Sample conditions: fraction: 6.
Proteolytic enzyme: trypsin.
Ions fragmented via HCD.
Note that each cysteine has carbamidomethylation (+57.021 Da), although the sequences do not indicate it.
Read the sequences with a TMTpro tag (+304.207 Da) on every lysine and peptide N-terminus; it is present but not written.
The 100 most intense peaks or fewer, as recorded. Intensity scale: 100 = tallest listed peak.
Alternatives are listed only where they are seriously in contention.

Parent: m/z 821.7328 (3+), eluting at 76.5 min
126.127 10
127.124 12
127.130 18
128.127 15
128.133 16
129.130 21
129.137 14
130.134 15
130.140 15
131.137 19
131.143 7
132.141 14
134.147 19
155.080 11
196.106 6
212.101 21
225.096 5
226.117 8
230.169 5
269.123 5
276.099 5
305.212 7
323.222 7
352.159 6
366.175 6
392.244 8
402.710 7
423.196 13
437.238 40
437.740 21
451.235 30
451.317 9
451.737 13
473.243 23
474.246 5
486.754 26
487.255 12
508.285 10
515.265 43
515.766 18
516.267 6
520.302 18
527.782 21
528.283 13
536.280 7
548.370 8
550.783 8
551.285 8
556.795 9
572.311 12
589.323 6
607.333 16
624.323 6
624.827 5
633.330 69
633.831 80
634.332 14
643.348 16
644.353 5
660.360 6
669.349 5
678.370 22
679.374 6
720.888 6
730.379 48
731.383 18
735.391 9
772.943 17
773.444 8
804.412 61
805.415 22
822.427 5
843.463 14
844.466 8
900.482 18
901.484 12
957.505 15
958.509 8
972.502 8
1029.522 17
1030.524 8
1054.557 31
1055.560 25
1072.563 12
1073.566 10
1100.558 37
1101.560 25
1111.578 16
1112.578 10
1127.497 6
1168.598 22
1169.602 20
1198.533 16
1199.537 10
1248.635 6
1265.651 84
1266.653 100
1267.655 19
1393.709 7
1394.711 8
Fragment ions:
y5	473.24
y6	572.31
y7	643.35
y8	730.38
y9	843.46
y10	900.48
y11	957.51
y12	1054.56
y12++	527.78
y13	1111.58
y14	1168.60
y15	1265.65
y15++	633.33
y17	1393.71
b1	392.24
b3	520.30
b4	607.33
b5	678.37
b6	735.39
b10	1127.50
b11	1198.53
y15-NH3	1248.64
y15-H2O++	624.32
b4-H2O	589.32
b5-H2O	660.36
b7-H3PO4	804.41
b9-H3PO4	972.50
b10-H3PO4	1029.52
b11-H3PO4	1100.56
PG internal	155.08
PGG internal	212.10
PAG internal	226.12
GGPG internal	269.12
PGGPG internal	366.18
PGGPGG internal	423.20
tag ion	305.21
tag reporter	126.13
tag reporter	127.12
tag reporter	127.13
tag reporter	128.13
tag reporter	128.13
tag reporter	129.13
tag reporter	129.14
tag reporter	130.13
tag reporter	130.14
tag reporter	131.14
tag reporter	131.14
tag reporter	132.14
tag reporter	134.15
y5 iso1	474.25
y12++ iso1	528.28
y15-H2O++ iso1	624.83
y15++ iso1	633.83
y15++ iso2	634.33
y7 iso1	644.35
b5 iso1	679.37
y8 iso1	731.38
b7-H3PO4 iso1	805.42
y9 iso1	844.47
y10 iso1	901.48
y11 iso1	958.51
b10-H3PO4 iso1	1030.52
y12 iso1	1055.56
b11-H3PO4 iso1	1101.56
y13 iso1	1112.58
y14 iso1	1169.60
b11 iso1	1199.54
y15 iso1	1266.65
y15 iso2	1267.66
y17 iso1	1394.71
Sequence: SGASAGS[Phospho]PAGAPGGPGGLSAVGSGPR (0.99)
Calculated monoisotopic mass: 2462.1876 Da
Bonds covered: 18 of 25
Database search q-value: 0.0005
Measured neutral mass: 2462.177 Da
Residues whose order the peaks leave open: G2-A3, S7-A9, G22-R26